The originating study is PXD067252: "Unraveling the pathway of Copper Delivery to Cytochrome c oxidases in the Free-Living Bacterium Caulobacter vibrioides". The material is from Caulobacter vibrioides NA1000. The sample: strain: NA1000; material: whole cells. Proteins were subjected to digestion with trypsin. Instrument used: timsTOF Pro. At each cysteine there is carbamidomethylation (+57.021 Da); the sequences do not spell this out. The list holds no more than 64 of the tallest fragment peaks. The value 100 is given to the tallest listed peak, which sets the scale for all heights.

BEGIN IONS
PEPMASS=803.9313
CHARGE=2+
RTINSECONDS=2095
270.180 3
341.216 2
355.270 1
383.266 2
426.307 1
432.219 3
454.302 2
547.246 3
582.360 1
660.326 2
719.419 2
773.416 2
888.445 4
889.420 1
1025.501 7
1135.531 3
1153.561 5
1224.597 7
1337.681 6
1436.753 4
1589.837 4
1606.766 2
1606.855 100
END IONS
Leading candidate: GIVIAQHDLLDEAGR
Estimated confidence: high
Modified residues: none | Chemical formula: C69H115N21O23 | Precursor mass error: +0.4 ppm | Share of listed intensity explained: 93% | Bonds covered: 10 of 14 | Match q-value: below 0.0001 | Protein: Hot dog superfamily protein (CCNA_00216, A0A0H3C5E6) | Position in protein: 103-117 | Protein's organism: Caulobacter vibrioides
Peaks accounted for:
y4: 432.219
y5: 547.246
y6: 660.326
y7: 773.416
y8: 888.445
y9: 1025.501
y10: 1153.561
y11: 1224.597
y12: 1337.681
y13: 1436.753
b3: 270.180
b4: 383.266
b5: 454.302
b6: 582.360
b7: 719.419
a4: 355.270
a5: 426.307
precursor: 1606.855